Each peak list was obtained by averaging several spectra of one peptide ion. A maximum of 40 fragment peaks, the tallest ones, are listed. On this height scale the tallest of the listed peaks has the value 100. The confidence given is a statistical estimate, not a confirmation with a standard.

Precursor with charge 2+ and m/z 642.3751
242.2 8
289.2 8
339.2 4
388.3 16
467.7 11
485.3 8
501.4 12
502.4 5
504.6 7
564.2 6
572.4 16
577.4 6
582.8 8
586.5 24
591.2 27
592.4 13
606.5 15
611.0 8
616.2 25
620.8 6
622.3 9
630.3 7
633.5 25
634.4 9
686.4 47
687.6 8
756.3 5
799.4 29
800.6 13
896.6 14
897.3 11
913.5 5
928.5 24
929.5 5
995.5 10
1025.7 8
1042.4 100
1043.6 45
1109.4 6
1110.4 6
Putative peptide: LKNELNALVNR
Chance of being right: 0.99
Close rivals: none
Modifications: none
Elemental formula: C55H98N18O17
Protein match: Ras-like GTPase YcjX (ycjX, P76046)
Location: 4-14
Taxon: Escherichia coli
Explained peaks: y2 at 289.2; y3 at 388.3; y4 at 501.4; y5 at 572.4; y6 at 686.4; y7 at 799.4; y8 at 928.5; y9 at 1042.4; b2 at 242.2; b4 at 485.3; b8 at 896.6; b9 at 995.5; b10 at 1109.4; y9-NH3 at 1025.7; b3-NH3 at 339.2; precursor-H2O^2+ at 633.5; y4 M+1 at 502.4; y6 M+1 at 687.6; y7 M+1 at 800.6; y8 M+1 at 929.5; y9 M+1 at 1043.6

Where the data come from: Sample source (organism): Escherichia coli. For these spectra the fragmentation method was CID. Expect fragment mass errors of up to 0.5 m/z.